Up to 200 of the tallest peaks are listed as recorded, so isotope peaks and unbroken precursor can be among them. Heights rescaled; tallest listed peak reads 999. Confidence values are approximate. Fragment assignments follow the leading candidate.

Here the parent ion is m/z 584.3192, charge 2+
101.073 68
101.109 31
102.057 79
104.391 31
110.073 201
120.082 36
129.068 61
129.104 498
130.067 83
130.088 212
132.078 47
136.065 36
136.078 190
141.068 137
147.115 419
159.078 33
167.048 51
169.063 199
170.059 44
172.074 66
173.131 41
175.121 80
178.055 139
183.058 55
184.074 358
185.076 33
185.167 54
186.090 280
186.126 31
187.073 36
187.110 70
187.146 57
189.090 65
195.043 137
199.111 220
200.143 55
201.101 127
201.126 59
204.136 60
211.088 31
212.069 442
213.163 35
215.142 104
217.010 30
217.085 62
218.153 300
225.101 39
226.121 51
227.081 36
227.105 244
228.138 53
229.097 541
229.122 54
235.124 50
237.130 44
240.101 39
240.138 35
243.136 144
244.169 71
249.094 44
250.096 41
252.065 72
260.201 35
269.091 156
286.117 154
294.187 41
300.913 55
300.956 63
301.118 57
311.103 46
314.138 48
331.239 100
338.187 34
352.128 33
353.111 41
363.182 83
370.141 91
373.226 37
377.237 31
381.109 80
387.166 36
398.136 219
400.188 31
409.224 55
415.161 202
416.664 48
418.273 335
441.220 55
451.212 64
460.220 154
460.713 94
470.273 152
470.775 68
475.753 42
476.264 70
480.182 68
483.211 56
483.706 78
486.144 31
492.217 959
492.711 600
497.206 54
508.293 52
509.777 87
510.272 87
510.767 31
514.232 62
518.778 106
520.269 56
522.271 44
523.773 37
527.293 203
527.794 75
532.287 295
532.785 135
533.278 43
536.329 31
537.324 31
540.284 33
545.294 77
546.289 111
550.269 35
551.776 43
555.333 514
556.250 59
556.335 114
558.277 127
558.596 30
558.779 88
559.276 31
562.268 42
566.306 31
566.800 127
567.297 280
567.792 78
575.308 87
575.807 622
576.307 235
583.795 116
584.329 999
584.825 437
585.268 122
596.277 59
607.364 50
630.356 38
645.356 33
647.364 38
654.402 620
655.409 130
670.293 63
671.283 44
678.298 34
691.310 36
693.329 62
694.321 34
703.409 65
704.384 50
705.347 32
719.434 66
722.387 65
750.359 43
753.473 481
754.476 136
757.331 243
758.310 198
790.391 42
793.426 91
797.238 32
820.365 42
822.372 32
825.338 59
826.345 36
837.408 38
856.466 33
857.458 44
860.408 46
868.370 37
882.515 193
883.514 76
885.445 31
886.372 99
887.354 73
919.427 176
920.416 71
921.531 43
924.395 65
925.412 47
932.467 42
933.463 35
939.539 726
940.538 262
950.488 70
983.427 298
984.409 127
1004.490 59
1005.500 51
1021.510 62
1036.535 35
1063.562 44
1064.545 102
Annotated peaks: y(1) +K 147.115, y(2) +A 218.153, y(3) +L 331.239, y(4) +S 418.273, y(5) +H 555.333, y(6) +V 654.402, y(7) +V 753.473, y(7)++ 377.237, y(8) +E 882.515, y(9) +G 939.539, y(9)++ 470.273, y(10)++ +N 527.293, b(2) +NN 229.097, b(3) +G 286.117, b(4) +E 415.161, b(5) +V 514.232, b(7) +VH 750.359, b(9) +SL 950.488, y(1)-H2O 129.104, y(1)-NH3 130.088, y(2)-H2O 200.143, y(2)-NH3 201.126, y(5)-H2O 537.324, y(9)-H2O 921.531, y(10)-NH3++ 518.778, b(2)-H2O 211.088, b(2)-NH3 212.069, b(3)-NH3 269.091, b(4)-NH3 398.136, b(5)-NH3 497.206, b(6)-NH3 596.277, b(8)-NH3 820.365, b(9)-H2O 932.467, b(10)-NH3 1004.490, a(2) 201.101, a(4) 387.166, precursor-H2O++ 575.308, precursor-NH3++ 575.807, int GE-CO 159.078, int GE-H2O 169.063, int NG 172.074, int GE 187.073, int HS 225.101, int EV 229.122, int NGE 301.118, int HSL 338.187, int NGEV 400.188, int HSLA 409.224, imm. K 101.109, imm. E 102.057, imm. H 110.073, y(9)++ isotope 470.775, y(10)++ isotope 527.794, y(5) isotope 556.335, precursor-NH3++ isotope 576.307, y(6) isotope 655.409, y(7) isotope 754.476, y(8) isotope 883.514, b(9)-H2O isotope 933.463, y(9) isotope 940.538, b(10)-NH3 isotope 1005.500
Peptide: NNGEVVHSLAK
Confidence: secure, 99%
Mods: none | Molecular formula: C49H82N16O17 | Error: +16.7 ppm | Share of listed intensity explained: 44% | Cleavages seen: 10 of 10 | Species: Carnobacterium maltaromaticum | Order not shown by the fragments: none
Further peaks fit a co-eluting peptide: ANPESNDM(ox)FK/2 at m/z 584.76, with b(2) 186.090, y(2) 294.187, y(3) 441.220, y(4) 556.250, y(5) 670.293, y(6) 757.331, y(7) 886.372, y(8) 983.427

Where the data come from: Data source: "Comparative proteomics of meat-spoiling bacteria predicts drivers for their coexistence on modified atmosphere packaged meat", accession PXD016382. Conditions of this sample: material: bacterial cells; medium: meat simulation medium; time: exponential growth phase. Enzyme: trypsin. The instrument was Q Exactive HF-X, and the fragmentation method was HCD.